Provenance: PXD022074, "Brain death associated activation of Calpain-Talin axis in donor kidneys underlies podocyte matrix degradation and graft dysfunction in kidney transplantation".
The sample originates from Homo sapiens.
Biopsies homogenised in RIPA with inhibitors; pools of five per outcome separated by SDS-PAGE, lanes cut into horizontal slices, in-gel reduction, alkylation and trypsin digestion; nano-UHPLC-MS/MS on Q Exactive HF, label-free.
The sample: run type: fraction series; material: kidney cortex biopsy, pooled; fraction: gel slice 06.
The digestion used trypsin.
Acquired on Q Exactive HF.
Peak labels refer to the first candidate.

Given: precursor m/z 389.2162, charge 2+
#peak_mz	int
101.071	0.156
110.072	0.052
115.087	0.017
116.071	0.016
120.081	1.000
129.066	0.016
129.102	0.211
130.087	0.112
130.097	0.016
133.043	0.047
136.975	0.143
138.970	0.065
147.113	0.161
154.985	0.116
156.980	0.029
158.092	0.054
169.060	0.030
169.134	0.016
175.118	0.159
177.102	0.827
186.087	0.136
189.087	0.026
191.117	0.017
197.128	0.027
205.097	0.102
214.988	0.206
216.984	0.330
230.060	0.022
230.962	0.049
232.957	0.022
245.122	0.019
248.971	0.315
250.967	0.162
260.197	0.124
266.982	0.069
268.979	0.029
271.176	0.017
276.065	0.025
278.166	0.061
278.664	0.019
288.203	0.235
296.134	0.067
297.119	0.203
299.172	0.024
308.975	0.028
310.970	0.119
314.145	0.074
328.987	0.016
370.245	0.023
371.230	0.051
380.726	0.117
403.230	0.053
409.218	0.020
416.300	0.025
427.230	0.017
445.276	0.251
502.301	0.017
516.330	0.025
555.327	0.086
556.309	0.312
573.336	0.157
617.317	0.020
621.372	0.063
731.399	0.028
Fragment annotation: y1 (147.11), y2 (260.20), y4 (445.28), y5 (573.34), b2 (205.10), y1-H2O (129.10), y1-NH3 (130.09), y3-H2O (370.25), y3-NH3 (371.23), y5-NH3 (556.31), a2 (177.10), int QG-CO (158.09), int QG (186.09), int GQL (299.17), int QGQ (314.15), int QGQL (427.23), imm. Q (101.07), imm. F (120.08)
Possible identities:
* GFQGQLK (probable, 90%)
PTMs: none
Monoisotopic mass: 776.4181 Da
Explained intensity: 54%
Protein match: 5-oxoprolinase (OPLAH, O14841)
Location: 255-261
Protein's organism: Homo sapiens
Measured neutral mass: 776.418 Da
Order not shown by the fragments: G1-F2, G4-Q5